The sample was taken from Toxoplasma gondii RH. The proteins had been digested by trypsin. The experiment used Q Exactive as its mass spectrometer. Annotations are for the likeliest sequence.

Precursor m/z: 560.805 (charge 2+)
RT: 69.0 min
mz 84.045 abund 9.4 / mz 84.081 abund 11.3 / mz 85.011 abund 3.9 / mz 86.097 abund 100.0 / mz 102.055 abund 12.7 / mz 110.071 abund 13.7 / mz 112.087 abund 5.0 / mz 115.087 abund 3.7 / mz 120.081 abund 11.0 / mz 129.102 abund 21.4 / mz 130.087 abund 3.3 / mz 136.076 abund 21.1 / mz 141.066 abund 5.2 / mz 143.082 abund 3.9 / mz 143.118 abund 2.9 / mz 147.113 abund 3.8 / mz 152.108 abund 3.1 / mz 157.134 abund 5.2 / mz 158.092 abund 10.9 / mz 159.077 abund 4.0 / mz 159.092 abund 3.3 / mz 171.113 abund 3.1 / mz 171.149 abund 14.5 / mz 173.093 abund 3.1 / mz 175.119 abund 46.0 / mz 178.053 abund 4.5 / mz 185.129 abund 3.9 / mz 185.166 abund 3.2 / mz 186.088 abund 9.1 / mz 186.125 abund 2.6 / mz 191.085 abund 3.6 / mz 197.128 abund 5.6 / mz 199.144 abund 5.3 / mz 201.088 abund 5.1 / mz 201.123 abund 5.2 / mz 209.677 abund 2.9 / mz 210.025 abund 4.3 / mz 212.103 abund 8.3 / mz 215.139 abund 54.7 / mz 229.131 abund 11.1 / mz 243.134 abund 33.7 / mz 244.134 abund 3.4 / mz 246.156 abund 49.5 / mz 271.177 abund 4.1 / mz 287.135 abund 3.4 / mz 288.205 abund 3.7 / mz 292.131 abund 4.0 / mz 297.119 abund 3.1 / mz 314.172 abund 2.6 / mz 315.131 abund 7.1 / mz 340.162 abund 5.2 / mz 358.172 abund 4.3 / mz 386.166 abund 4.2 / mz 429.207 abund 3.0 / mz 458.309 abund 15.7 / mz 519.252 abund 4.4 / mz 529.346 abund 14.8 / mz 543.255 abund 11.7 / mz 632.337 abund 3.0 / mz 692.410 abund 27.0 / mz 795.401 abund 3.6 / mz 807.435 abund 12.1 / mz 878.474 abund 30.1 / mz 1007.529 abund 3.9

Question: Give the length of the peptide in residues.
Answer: Length: 10 residues.

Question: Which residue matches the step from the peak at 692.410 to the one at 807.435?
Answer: The spacing of 115.025 matches aspartate (D), whose residue mass is 115.027.

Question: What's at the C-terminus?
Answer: R, that is, arginine.

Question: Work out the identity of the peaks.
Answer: 175.119 = y1+ +R; 288.205 = y2+ +L; 458.309 = y4+ +GL; 529.346 = y5+ +A; 692.410 = y6+ +Y; 807.435 = y7+ +D; 878.474 = y8+ +A; 243.134 = b2+ +LE; 314.172 = b3+ +A; 158.092 = y1-NH3+; 271.177 = y2-NH3+; 215.139 = a2+; 143.118 = int GL-CO; 171.113 = int GL; 173.093 = int EA-CO; 201.088 = int EA; 292.131 = int YAG; 84.045 = immonium E-H2O; 86.097 = immonium L/I; 102.055 = immonium E; 112.087 = immonium R-NH3; 136.076 = immonium Y

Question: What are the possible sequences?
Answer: LEADYAGLLR, probability 0.99

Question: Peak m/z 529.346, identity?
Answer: What appears at m/z 529.346 is y5+, namely the last 5 residues (AGLLR), charge 1+.